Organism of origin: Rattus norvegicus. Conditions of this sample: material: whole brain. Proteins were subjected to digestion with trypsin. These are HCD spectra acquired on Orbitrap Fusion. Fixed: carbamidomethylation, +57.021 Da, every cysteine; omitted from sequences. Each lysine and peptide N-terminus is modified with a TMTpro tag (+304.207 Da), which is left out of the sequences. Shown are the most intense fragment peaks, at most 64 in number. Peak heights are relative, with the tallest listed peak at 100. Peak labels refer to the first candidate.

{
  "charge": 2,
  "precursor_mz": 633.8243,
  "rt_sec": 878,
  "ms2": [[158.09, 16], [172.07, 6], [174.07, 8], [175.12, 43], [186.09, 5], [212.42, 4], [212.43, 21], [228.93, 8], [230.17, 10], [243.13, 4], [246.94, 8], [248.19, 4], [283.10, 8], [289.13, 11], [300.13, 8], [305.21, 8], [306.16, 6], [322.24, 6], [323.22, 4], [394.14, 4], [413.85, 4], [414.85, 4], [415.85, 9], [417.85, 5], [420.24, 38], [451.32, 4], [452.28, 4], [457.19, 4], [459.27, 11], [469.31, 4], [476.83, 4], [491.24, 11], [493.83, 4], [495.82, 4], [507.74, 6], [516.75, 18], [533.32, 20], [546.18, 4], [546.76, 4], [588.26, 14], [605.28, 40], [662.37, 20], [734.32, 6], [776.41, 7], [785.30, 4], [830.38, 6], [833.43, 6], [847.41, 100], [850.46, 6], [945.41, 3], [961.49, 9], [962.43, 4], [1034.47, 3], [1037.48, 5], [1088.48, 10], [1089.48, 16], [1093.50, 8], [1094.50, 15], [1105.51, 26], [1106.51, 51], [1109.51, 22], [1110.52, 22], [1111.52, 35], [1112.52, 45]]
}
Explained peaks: 158.09 -> y1-NH3 | 172.07 -> internal-NG | 175.12 -> y1 | 186.09 -> internal-GQ | 243.13 -> internal-LE | 289.13 -> y2-NH3 | 300.13 -> internal-NGQ | 305.21 -> cleaved tag | 306.16 -> y2 | 420.24 -> b1 | 491.24 -> y4 | 533.32 -> b2 | 588.26 -> y5-NH3 | 605.28 -> y5 | 662.37 -> b3 | 734.32 -> y6 | 776.41 -> b4 | 830.38 -> y7-NH3 | 833.43 -> b5 | 847.41 -> y7 | 961.49 -> b6
Candidate: DLENGQMR, high
Modifications: only the fixed ones
Molecular formula: C45[13C]7H88N14[15N]2O18S
Monoisotopic mass: 1265.6359 Da
Precursor mass error: -1.4 ppm
Matched intensity: 46%
Backbone bonds with an ion: 7 of 7
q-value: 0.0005